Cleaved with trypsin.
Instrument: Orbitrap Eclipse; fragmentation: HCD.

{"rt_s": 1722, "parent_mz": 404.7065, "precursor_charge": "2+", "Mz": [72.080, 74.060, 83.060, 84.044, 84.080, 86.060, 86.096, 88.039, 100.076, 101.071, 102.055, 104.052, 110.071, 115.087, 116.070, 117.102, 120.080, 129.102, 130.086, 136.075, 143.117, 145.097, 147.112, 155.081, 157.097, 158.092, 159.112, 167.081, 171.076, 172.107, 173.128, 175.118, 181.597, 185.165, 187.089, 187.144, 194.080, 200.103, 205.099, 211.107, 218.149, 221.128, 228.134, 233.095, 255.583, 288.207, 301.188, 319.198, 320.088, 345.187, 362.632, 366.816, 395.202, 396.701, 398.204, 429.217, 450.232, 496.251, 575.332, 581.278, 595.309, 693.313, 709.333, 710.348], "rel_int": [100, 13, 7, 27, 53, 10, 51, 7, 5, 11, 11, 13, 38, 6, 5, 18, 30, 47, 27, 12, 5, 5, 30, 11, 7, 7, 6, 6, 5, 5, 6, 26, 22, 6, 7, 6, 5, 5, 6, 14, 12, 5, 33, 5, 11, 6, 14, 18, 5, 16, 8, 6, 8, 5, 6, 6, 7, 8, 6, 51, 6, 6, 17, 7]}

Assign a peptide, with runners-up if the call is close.
VQMMTAK
ID confidence: secure

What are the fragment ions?
y1 +K at 147.112 | y2 +A at 218.149 | y3 +T at 319.198 | y4 +M at 450.232 | y5 +M at 581.278 | y6 +Q at 709.333 | b2 +VQ at 228.134 | y1-H2O at 129.102 | y1-NH3 at 130.086 | y3-H2O at 301.188 | b2-NH3 at 211.107 | immonium V at 72.080 | immonium T at 74.060 | immonium Q-NH3 at 84.044 | immonium K-NH3 at 84.080 | immonium Q at 101.071 | immonium M at 104.052

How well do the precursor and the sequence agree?
The expected m/z is 404.7064, making the error +0.2 ppm.